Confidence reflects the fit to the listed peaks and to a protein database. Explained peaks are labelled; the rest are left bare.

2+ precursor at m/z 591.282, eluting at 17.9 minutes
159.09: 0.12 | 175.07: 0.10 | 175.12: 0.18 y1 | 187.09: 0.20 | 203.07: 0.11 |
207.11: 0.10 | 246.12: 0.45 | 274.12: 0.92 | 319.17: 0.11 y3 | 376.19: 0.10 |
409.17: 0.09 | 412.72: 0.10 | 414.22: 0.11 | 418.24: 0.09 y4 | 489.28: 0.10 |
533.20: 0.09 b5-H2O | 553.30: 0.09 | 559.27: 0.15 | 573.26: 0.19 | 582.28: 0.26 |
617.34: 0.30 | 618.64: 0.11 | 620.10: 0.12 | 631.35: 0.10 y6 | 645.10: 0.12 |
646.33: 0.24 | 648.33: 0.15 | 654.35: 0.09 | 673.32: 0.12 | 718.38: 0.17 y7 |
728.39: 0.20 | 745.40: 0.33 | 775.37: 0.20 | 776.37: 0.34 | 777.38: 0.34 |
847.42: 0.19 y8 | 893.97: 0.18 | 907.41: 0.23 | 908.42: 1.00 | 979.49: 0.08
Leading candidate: NGYESNVVGSR, probability 90%
Modifications: none; Elemental formula: C48H76N16O19; Monoisotopic mass: 1180.5473 Da; Protein: Uncharacterized protein (TGME49_233380, S8EZ82); Residues: 832-842; Organism: Toxoplasma gondii; Precursor neutral mass: 1180.549 Da
Likely co-fragmented peptide: SDAYQQLNSR, 2+, precursor 591.28. Ions: 203.07 b2, 376.19 y3, 489.28 y4, 617.34 y5, 745.40 y6, 979.49 y8

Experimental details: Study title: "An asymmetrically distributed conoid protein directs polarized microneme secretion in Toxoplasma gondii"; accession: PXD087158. The sample originates from Toxoplasma gondii ME49. Proximity-labelling proteomics in Toxoplasma gondii to map protein neighbourhoods of the inner conoid. CF5-TurboID samples were compared with cytosolic TurboID controls, and N- and C-terminal ICAT TurboID fusions were compared with matching controls, with two to three biological replicates each. Sample conditions: extract: streptavidin enrichment of biotinylated proteins, in-gel tryptic digest. The digestion used trypsin.